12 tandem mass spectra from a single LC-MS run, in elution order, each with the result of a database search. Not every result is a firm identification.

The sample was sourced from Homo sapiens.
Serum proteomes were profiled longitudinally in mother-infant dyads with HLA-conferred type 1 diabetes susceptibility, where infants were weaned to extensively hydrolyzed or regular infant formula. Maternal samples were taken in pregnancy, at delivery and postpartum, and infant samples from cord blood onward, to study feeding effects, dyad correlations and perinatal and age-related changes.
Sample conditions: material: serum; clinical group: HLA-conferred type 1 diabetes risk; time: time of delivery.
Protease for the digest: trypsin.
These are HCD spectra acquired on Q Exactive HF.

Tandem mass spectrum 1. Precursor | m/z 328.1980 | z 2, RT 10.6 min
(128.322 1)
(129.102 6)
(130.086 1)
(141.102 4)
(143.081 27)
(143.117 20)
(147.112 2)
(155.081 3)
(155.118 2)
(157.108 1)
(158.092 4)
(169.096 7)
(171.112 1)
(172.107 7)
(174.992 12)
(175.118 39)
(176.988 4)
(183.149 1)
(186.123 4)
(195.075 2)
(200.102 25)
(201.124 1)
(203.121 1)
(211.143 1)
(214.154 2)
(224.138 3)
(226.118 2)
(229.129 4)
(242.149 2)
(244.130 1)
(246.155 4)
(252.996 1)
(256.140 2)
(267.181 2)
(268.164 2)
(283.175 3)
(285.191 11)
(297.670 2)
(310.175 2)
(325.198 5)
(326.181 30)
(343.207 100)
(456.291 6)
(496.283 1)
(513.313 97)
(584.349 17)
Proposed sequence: AAAVAPR (confidence 60%); else something unlisted (confidence 40%)
Assignments:
m/z 175.118: y1
m/z 343.207: y3
m/z 513.313: y5
m/z 584.349: y6
m/z 143.081: b2
m/z 157.108: y1-H2O
m/z 158.092: y1-NH3
m/z 325.198: y3-H2O
m/z 326.181: y3-NH3
m/z 496.283: y5-NH3
m/z 186.123: a3
m/z 141.102: int. AP-CO
m/z 143.117: int. AV-CO
m/z 169.096: int. AP
m/z 171.112: int. AV
m/z 242.149: int. AAV
m/z 268.164: int. VAP

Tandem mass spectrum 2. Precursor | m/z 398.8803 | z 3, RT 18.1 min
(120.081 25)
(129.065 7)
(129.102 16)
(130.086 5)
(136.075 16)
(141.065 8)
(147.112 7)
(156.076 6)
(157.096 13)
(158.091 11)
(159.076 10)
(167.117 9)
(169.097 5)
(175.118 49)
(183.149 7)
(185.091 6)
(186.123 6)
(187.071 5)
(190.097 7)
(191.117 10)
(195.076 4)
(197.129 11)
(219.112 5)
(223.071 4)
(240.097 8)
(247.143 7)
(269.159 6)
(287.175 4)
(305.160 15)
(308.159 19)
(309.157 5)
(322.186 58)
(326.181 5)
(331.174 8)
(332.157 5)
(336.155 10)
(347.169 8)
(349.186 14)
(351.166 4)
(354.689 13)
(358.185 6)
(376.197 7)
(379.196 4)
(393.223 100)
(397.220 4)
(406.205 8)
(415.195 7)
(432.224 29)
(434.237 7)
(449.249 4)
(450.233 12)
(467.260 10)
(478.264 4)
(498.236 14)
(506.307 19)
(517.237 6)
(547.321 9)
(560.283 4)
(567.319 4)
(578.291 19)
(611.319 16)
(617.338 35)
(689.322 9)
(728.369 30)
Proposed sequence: KGYTQQ[-17.0265]LAFR (confidence 75%); else something unlisted (confidence 25%)
Assignments:
m/z 175.118: y1
m/z 322.186: y2
m/z 393.223: y3
m/z 506.307: y4
m/z 617.338: y5
m/z 186.123: b2
m/z 349.186: b3
m/z 450.233: b4
m/z 578.291: b5
m/z 689.322: b6
m/z 158.091: y1-NH3
m/z 305.160: y2-NH3
m/z 376.197: y3-NH3
m/z 728.369: y6-NH3
m/z 169.097: b2-NH3
m/z 331.174: b3-H2O
m/z 332.157: b3-NH3
m/z 432.224: b4-H2O
m/z 560.283: b5-H2O
m/z 191.117: int. AF-CO
m/z 219.112: int. AF
m/z 240.097: int. QQ[-17.0265]
m/z 120.081: imm. F
m/z 136.075: imm. Y

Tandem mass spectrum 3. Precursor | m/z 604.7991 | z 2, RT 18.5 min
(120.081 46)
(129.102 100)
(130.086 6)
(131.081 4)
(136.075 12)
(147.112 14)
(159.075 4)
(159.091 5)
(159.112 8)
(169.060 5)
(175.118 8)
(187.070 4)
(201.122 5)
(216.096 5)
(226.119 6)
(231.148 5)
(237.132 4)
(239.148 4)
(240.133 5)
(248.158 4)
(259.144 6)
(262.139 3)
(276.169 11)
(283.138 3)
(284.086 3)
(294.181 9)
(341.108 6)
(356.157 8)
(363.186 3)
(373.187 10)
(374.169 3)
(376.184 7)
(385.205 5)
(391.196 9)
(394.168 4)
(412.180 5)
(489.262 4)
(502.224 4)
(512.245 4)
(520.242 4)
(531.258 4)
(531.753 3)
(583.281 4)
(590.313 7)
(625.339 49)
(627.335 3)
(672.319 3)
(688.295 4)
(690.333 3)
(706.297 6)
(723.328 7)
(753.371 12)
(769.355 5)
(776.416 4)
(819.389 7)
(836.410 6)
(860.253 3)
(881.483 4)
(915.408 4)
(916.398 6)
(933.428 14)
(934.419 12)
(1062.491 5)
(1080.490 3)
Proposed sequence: FKD[-18.0106]LGEENFK (confidence 90%)
Calculated monoisotopic mass: 1207.5873 Da | Cleavages seen: 6 of 9 | Residues whose order the peaks leave open: G5-N8
Assignments:
m/z 147.112: y1
m/z 294.181: y2
m/z 723.328: y6
m/z 836.410: y7
m/z 933.428: y8
m/z 531.258: y9++
m/z 276.169: b2
m/z 373.187: b3
m/z 915.408: b8
m/z 1062.491: b9
m/z 531.753: b9++
m/z 129.102: y1-H2O
m/z 130.086: y1-NH3
m/z 391.196: y3-NH3
m/z 520.242: y4-NH3
m/z 706.297: y6-NH3
m/z 819.389: y7-NH3
m/z 916.398: y8-NH3
m/z 259.144: b2-NH3
m/z 356.157: b3-NH3
m/z 120.081: imm. F

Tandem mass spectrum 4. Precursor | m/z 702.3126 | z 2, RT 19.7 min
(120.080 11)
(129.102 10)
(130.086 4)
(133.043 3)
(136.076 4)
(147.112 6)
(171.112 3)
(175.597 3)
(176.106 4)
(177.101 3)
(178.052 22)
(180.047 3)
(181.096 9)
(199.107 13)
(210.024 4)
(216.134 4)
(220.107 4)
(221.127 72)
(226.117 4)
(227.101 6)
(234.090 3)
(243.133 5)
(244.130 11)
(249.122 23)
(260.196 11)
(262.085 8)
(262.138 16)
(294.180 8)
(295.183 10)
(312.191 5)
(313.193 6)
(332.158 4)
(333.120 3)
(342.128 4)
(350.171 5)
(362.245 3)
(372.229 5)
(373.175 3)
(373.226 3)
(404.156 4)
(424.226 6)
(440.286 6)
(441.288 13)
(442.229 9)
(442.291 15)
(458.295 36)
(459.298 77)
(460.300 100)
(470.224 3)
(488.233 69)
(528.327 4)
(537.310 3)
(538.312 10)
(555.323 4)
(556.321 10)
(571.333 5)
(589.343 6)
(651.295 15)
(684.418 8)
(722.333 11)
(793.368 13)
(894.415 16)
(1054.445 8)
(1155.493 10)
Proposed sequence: TFTC[+57.0215]TAAYPES[+27.9949]K (confidence 90%)
Calculated monoisotopic mass: 1402.6075 Da | Cleavages seen: 9 of 11 | Residues whose order the peaks leave open: T1-F2, P9-E10
Assignments:
m/z 147.112: y1
m/z 262.138: y2
m/z 488.233: y4
m/z 651.295: y5
m/z 722.333: y6
m/z 793.368: y7
m/z 894.415: y8
m/z 1054.445: y9
m/z 1155.493: y10
m/z 249.122: b2
m/z 350.171: b3
m/z 129.102: y1-H2O
m/z 130.086: y1-NH3
m/z 244.130: y2-H2O
m/z 470.224: y4-H2O
m/z 332.158: b3-H2O
m/z 221.127: a2
m/z 333.120: int. C[+57.0215]TA
m/z 342.128: int. PES[+27.9949]
m/z 404.156: int. C[+57.0215]TAA
m/z 120.080: imm. F
m/z 133.043: imm. C(cam)
m/z 136.076: imm. Y

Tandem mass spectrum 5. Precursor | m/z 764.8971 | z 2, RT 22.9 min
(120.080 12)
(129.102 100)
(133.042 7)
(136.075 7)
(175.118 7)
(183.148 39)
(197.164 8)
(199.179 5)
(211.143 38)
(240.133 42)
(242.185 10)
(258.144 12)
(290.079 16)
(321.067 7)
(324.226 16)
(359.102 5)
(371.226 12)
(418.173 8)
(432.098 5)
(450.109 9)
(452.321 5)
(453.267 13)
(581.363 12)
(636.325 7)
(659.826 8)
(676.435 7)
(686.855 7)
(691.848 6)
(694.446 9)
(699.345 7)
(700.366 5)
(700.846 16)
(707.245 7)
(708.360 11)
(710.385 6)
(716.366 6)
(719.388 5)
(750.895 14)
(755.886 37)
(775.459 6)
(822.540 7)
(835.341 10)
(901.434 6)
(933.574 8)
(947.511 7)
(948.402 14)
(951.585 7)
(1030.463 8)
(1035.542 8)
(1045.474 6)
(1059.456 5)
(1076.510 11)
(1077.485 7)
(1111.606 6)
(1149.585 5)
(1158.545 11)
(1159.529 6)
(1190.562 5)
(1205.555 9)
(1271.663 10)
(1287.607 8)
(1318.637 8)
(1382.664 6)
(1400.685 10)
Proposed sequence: no confident match

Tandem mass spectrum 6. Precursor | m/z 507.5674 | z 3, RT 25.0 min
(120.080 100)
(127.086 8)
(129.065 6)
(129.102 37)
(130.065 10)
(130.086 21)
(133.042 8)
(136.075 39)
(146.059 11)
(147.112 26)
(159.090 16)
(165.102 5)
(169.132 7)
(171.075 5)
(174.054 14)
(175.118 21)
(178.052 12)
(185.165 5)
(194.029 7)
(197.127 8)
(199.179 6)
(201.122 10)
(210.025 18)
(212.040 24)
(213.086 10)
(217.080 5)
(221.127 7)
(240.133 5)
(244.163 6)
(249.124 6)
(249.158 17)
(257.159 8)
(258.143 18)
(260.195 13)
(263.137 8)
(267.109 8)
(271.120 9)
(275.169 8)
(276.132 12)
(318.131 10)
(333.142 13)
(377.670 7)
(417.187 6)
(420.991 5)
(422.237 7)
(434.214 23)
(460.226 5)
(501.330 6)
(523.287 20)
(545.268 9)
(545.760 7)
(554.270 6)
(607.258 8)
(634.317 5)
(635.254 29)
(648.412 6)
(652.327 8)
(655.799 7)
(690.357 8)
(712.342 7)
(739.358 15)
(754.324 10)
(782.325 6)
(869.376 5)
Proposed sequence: MREW[+31.9898]FSETFQK (confidence 90%)
Calculated monoisotopic mass: 1519.6766 Da | Cleavages seen: 8 of 10 | Residues whose order the peaks leave open: M1-E3
Assignments:
m/z 147.112: y1
m/z 275.169: y2
m/z 422.237: y3
m/z 523.287: y4
m/z 652.327: y5
m/z 739.358: y6
m/z 417.187: b3
m/z 635.254: b4
m/z 318.131: b4++
m/z 782.325: b5
m/z 869.376: b6
m/z 129.102: y1-H2O
m/z 130.086: y1-NH3
m/z 257.159: y2-H2O
m/z 258.143: y2-NH3
m/z 634.317: y5-H2O
m/z 271.120: b2-NH3
m/z 607.258: a4
m/z 120.080: imm. F
m/z 159.090: imm. W

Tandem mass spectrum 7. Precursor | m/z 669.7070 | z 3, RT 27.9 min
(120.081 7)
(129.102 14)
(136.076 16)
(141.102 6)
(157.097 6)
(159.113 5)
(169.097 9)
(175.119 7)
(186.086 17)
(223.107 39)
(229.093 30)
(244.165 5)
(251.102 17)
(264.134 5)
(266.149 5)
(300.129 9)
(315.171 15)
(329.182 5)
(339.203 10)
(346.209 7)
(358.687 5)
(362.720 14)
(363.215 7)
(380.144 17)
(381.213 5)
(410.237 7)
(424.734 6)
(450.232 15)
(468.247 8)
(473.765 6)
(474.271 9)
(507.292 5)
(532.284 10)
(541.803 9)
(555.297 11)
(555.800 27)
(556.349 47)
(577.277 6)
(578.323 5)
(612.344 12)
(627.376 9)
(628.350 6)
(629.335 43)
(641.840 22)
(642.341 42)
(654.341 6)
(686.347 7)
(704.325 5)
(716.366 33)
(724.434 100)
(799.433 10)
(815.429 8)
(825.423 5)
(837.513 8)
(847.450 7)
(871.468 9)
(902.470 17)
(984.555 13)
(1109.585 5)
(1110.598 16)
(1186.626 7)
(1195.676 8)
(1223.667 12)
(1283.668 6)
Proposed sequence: [+43.0058]-ANAGKPKDPTFIPAPIQAK (confidence 35%); else something unlisted (confidence 65%)
Assignments:
m/z 346.209: y3
m/z 556.349: y5
m/z 627.376: y6
m/z 724.434: y7
m/z 362.720: y7++
m/z 837.513: y8
m/z 229.093: b2
m/z 300.129: b3
m/z 825.423: b8
m/z 1283.668: b12
m/z 642.341: b12++
m/z 129.102: y1-H2O
m/z 329.182: y3-NH3
m/z 577.277: b11-NH3++
m/z 266.149: int. PAP
m/z 339.203: int. PIQ
m/z 410.237: int. APIQ
m/z 507.292: int. PAPIQ
m/z 686.347: int. PKDPTF
m/z 120.081: imm. F

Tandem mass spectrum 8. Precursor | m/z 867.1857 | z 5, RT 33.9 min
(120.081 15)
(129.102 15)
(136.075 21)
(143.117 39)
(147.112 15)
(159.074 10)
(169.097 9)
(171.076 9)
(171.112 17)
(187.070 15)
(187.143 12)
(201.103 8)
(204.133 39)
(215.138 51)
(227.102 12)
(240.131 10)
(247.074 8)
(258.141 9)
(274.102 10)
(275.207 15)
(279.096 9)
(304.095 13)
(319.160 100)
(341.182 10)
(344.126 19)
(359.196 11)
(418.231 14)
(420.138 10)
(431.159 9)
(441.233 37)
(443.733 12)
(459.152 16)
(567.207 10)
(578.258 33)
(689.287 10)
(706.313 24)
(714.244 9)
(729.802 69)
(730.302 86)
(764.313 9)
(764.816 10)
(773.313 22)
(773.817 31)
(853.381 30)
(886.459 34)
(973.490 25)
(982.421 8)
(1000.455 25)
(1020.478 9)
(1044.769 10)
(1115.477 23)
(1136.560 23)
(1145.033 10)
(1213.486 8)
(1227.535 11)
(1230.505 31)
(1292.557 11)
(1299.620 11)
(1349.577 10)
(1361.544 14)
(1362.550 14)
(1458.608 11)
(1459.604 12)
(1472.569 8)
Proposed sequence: GISTSAASPAVGTVGMDMDEDDDFSKWNFYYSPQSSPDKK selected as M+1 (confidence 75%); else GISTSAASPAVGTVGMDMDEDDDFSKWN[+0.9840]FYYSPQSSPDKK (confidence 10%)
The 1 Da shift has two readings: isotope or deamidation.
Assignments for the first candidate:
m/z 147.112: y1
m/z 275.207: y2
m/z 886.459: y8
m/z 443.733: y8++
m/z 973.490: y9
m/z 1136.560: y10
m/z 1299.620: y11
m/z 1227.535: y20++
m/z 1349.577: y22++
m/z 1044.769: y26+++
m/z 171.112: b2
m/z 258.141: b3
m/z 359.196: b4
m/z 129.102: y1-H2O
m/z 240.131: b3-H2O
m/z 341.182: b4-H2O
m/z 143.117: a2
m/z 304.095: int. GMD
m/z 120.081: imm. F
m/z 136.075: imm. Y

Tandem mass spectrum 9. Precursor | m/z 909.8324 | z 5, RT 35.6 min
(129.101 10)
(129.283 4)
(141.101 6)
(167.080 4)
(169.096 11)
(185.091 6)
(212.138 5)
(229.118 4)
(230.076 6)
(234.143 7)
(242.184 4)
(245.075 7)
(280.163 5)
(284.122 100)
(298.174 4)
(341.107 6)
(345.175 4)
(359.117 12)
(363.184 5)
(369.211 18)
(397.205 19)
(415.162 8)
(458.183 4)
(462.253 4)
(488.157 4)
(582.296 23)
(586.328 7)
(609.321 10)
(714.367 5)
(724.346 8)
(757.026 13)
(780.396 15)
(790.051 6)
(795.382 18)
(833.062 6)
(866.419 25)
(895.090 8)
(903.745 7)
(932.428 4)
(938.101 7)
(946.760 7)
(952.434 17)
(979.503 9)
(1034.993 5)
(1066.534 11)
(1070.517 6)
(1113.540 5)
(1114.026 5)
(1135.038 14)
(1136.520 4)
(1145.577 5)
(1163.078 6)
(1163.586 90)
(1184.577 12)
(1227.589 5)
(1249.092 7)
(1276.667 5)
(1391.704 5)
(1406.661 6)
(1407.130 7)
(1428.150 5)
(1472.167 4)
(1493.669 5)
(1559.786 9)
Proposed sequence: LKEC[+57.0215]C[+57.0215]EKPLLEK[+43.0058]SHC[+57.0215]IAEVENDEMPADLPSLAADFVESK (confidence 40%); else LKEC[+57.0215]C[+57.0215]EK[+43.0058]PLLEKSHC[+57.0215]IAEVENDEMPADLPSLAADFVESK (confidence 15%); else [+43.0058]-LKEC[+57.0215]C[+57.0215]EKPLLEKSHC[+57.0215]IAEVENDEMPADLPSLAADFVESK (confidence 15%); else LK[+43.0058]EC[+57.0215]C[+57.0215]EKPLLEKSHC[+57.0215]IAEVENDEMPADLPSLAADFVESK (confidence 10%); else something unlisted (confidence 20%)
The doubt is over which residue is modified.
Assignments for the first candidate:
m/z 234.143: y2
m/z 363.184: y3
m/z 462.253: y4
m/z 609.321: y5
m/z 724.346: y6
m/z 795.382: y7
m/z 866.419: y8
m/z 979.503: y9
m/z 1066.534: y10
m/z 1163.586: y11
m/z 582.296: y11++
m/z 1276.667: y12
m/z 1391.704: y13
m/z 1559.786: y15
m/z 780.396: y15++
m/z 242.184: b2
m/z 1034.993: b16++
m/z 1070.517: b17++
m/z 1135.038: b18++
m/z 757.026: b18+++
m/z 1184.577: b19++
m/z 790.051: b19+++
m/z 1249.092: b20++
m/z 833.062: b20+++
m/z 1428.150: b23++
m/z 952.434: b23+++
m/z 1493.669: b24++
m/z 129.101: y1-H2O
m/z 345.175: y3-H2O
m/z 1145.577: y11-H2O
m/z 141.101: int. PA-CO
m/z 167.080: int. PS-H2O
m/z 169.096: int. PA
m/z 185.091: int. PS
m/z 229.118: int. EV
m/z 230.076: int. ND
m/z 245.075: int. DE
m/z 280.163: int. LPS-H2O
m/z 284.122: int. PAD
m/z 298.174: int. LPS
m/z 341.107: int. END-H2O
m/z 359.117: int. END
m/z 369.211: int. PSLA
m/z 397.205: int. PADL
m/z 415.162: int. MPAD
m/z 458.183: int. VEND
m/z 488.157: int. ENDE

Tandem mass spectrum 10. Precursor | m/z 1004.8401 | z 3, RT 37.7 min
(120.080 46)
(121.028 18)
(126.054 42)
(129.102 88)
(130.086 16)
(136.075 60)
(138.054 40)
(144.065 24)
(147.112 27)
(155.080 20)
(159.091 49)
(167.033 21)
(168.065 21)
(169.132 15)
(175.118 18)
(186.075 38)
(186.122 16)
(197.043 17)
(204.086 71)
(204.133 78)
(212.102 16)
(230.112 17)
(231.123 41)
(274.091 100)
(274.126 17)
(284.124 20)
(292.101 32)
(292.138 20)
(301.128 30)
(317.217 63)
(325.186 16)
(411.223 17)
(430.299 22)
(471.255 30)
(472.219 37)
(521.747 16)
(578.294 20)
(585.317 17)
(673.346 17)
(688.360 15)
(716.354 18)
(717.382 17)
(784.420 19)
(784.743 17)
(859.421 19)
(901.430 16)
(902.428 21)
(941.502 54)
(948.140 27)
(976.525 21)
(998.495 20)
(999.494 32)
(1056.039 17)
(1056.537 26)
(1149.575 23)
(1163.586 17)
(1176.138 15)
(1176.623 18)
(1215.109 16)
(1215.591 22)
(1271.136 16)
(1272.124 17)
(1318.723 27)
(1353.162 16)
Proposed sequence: K[+43.0058]HYLMWGLSSDFWGEKPNLSYIIGK (confidence 30%); else [+43.0058]-KHYLMWGLSSDFWGEKPNLSYIIGK (confidence 5%); else something unlisted (confidence 65%)
The doubt is over which residue is modified.
Assignments for the first candidate:
m/z 147.112: y1
m/z 204.133: y2
m/z 317.217: y3
m/z 430.299: y4
m/z 1318.723: y12
m/z 1056.039: y19++
m/z 1271.136: y22++
m/z 585.317: b4
m/z 716.354: b5
m/z 902.428: b6
m/z 129.102: y1-H2O
m/z 130.086: y1-NH3
m/z 186.122: y2-H2O
m/z 292.138: b2-NH3
m/z 688.360: a5
m/z 325.186: int. PNL
m/z 120.080: imm. F
m/z 136.075: imm. Y
m/z 159.091: imm. W
m/z 1056.537: y19++ isotope

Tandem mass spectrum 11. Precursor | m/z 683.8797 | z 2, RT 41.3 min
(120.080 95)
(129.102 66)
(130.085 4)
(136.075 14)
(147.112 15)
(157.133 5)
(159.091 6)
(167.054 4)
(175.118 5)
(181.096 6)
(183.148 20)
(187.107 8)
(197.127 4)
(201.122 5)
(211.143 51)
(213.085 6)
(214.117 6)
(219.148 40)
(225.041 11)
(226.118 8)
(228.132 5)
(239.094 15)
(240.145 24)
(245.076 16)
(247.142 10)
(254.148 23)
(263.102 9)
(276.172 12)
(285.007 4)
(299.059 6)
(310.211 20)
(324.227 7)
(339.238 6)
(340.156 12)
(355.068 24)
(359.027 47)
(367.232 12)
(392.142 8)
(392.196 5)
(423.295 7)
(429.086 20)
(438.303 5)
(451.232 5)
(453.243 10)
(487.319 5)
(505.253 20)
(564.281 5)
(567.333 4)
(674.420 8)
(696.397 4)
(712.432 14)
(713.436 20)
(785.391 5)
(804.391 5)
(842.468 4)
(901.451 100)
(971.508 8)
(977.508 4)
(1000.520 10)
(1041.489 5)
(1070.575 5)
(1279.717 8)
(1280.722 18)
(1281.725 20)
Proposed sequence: [+43.0058]-LPLVPALDGC[+57.0215]LR (confidence 80%); else something unlisted (confidence 20%)
Assignments:
m/z 175.118: y1
m/z 505.253: y4
m/z 901.451: y8
m/z 451.232: y8++
m/z 1000.520: y9
m/z 254.148: b2
m/z 367.232: b3
m/z 129.102: a1
m/z 339.238: a3
m/z 310.211: int. PLV

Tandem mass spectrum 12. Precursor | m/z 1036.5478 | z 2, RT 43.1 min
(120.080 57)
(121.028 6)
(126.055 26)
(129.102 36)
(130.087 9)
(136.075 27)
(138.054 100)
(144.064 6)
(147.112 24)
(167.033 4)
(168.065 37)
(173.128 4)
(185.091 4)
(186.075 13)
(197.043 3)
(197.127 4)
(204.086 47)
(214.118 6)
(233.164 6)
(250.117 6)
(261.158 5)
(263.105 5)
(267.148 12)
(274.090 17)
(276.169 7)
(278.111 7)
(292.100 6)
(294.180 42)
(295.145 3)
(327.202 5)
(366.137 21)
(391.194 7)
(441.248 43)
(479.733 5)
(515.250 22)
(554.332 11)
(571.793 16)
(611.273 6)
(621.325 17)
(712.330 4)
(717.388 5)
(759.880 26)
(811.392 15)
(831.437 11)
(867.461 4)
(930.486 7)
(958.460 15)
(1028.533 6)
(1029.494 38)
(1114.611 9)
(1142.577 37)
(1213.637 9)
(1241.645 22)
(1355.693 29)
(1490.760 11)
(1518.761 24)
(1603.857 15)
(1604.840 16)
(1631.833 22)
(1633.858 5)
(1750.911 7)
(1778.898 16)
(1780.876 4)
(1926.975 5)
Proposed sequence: ELD[-18.0106]RDTVFALVNYIFFK (confidence 30%); else ELDRD[-18.0106]TVFALVNYIFFK (confidence 30%); else E[-18.0106]LDRDTVFALVNYIFFK (confidence 10%); else ELDRDT[-18.0106]VFALVNYIFFK (confidence 10%); else something unlisted (confidence 20%)
The doubt is over which residue is modified.
Assignments for the first candidate:
m/z 147.112: y1
m/z 294.180: y2
m/z 441.248: y3
m/z 554.332: y4
m/z 717.388: y5
m/z 831.437: y6
m/z 611.273: b5
m/z 712.330: b6
m/z 811.392: b7
m/z 958.460: b8
m/z 479.733: b8++
m/z 1029.494: b9
m/z 515.250: b9++
m/z 1142.577: b10
m/z 571.793: b10++
m/z 1241.645: b11
m/z 621.325: b11++
m/z 1355.693: b12
m/z 1518.761: b13
m/z 759.880: b13++
m/z 1631.833: b14
m/z 1778.898: b15
m/z 129.102: y1-H2O
m/z 130.087: y1-NH3
m/z 276.169: y2-H2O
m/z 1490.760: a13
m/z 1750.911: a15
m/z 214.118: int. VN
m/z 233.164: int. IF-CO
m/z 250.117: int. NY-CO
m/z 261.158: int. IF
m/z 278.111: int. NY
m/z 327.202: int. LVN
m/z 391.194: int. NYI
m/z 120.080: imm. F
m/z 136.075: imm. Y